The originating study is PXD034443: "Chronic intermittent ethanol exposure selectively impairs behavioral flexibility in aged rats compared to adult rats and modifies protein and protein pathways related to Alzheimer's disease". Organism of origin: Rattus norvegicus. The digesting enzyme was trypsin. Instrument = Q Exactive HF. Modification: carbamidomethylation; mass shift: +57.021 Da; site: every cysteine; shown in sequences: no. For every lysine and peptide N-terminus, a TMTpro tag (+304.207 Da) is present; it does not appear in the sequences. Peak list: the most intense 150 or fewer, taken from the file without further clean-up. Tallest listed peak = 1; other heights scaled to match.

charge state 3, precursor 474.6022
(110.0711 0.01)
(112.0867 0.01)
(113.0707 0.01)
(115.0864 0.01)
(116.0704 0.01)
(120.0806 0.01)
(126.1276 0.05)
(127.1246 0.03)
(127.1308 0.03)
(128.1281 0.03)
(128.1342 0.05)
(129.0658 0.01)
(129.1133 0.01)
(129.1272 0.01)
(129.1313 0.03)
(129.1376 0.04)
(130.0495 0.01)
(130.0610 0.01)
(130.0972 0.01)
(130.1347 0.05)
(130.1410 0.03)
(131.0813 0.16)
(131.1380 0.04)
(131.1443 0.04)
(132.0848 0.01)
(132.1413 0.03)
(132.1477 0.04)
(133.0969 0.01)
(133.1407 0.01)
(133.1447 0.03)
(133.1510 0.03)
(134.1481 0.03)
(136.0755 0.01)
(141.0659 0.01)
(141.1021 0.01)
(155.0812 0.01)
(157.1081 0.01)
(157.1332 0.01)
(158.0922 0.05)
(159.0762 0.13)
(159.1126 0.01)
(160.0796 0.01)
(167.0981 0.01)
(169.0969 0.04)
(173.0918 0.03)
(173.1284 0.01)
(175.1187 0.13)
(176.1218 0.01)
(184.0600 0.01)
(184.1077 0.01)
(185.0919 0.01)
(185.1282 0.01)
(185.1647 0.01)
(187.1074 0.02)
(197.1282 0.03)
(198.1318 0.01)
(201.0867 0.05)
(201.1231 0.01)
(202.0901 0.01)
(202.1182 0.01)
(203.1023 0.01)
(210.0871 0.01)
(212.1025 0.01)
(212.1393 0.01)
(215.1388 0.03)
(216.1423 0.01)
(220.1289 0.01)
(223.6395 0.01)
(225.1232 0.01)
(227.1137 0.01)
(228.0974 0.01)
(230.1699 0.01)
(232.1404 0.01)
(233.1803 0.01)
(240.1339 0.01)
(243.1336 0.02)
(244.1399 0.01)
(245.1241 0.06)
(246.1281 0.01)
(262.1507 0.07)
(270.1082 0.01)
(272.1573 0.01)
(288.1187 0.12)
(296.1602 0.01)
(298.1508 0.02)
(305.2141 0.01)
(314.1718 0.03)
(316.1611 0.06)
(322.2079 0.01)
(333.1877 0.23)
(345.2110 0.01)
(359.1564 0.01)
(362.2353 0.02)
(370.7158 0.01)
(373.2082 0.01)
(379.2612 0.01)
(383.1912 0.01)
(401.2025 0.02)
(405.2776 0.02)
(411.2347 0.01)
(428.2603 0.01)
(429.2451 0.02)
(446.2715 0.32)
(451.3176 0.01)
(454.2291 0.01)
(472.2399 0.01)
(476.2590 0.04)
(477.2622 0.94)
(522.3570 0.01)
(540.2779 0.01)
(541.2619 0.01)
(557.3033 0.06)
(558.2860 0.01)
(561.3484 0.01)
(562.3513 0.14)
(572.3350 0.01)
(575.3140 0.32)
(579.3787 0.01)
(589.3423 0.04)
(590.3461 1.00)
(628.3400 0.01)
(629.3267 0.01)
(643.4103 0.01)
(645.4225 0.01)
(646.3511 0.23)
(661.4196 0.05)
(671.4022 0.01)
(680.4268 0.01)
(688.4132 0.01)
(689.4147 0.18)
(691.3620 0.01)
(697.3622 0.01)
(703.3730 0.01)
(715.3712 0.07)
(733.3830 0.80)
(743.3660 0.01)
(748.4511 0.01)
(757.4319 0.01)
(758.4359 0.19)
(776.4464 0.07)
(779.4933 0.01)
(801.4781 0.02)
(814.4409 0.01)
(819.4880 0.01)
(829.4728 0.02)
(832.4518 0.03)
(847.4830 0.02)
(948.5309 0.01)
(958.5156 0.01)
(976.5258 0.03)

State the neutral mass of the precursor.
Applying (m/z − 1.00728) × 3 yields 1420.785 Da.

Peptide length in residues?
Residue count: 11.

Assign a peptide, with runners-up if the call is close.
GDLVSAEIASR, high, 99%

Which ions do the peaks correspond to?
175.1187 y1; 262.1507 y2; 333.1877 y3; 167.0981 y3^2; 446.2715 y4; 223.6395 y4^2; 575.3140 y5; 646.3511 y6; 733.3830 y7; 832.4518 y8; 362.2353 b1; 477.2622 b2; 590.3461 b3; 689.4147 b4; 776.4464 b5; 847.4830 b6; 976.5258 b7; 157.1081 y1-18; 158.0922 y1-17; 244.1399 y2-18; 245.1241 y2-17; 316.1611 y3-17; 428.2603 y4-18; 429.2451 y4-17; 557.3033 y5-18; 558.2860 y5-17; 628.3400 y6-18; 629.3267 y6-17; 715.3712 y7-18; 814.4409 y8-18; 572.3350 b3-18; 671.4022 b4-18; 758.4359 b5-18; 829.4728 b6-18; 958.5156 b7-18; 562.3513 a3; 661.4196 a4; 748.4511 a5; 819.4880 a6; 948.5309 a7; 131.0813 internal SA-28; 141.0659 internal SA-18; 157.1332 internal IA-28; 159.0762 internal SA; 159.1126 internal VS-28; 169.0969 internal VS-18; 173.0918 internal AE-28; 185.1282 internal IA; 187.1074 internal VS; 201.0867 internal AE; 215.1388 internal EI-28; 225.1232 internal EI-18; 243.1336 internal EI; 270.1082 internal SAE-18; 288.1187 internal SAE; 296.1602 internal AEI-18; 314.1718 internal AEI; 401.2025 internal SAEI; 112.0867 imm R-17; 129.1133 imm R; 305.2141 cleaved tag; 126.1276 tag reporter; 127.1246 tag reporter; 127.1308 tag reporter; 128.1281 tag reporter; 128.1342 tag reporter; 129.1272 tag reporter; 129.1313 tag reporter; 129.1376 tag reporter; 130.1347 tag reporter; 130.1410 tag reporter; 131.1380 tag reporter; 131.1443 tag reporter; 132.1413 tag reporter; 132.1477 tag reporter; 133.1407 tag reporter; 133.1447 tag reporter; 133.1510 tag reporter; 134.1481 tag reporter; 132.0848 internal SA-28 13C; 160.0796 internal SA 13C; 176.1218 y1 13C; 202.0901 internal AE 13C; 216.1423 internal EI-28 13C; 246.1281 y2-17 13C

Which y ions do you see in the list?
y1, y2, y3, y4, y5, y6, y7 and y8.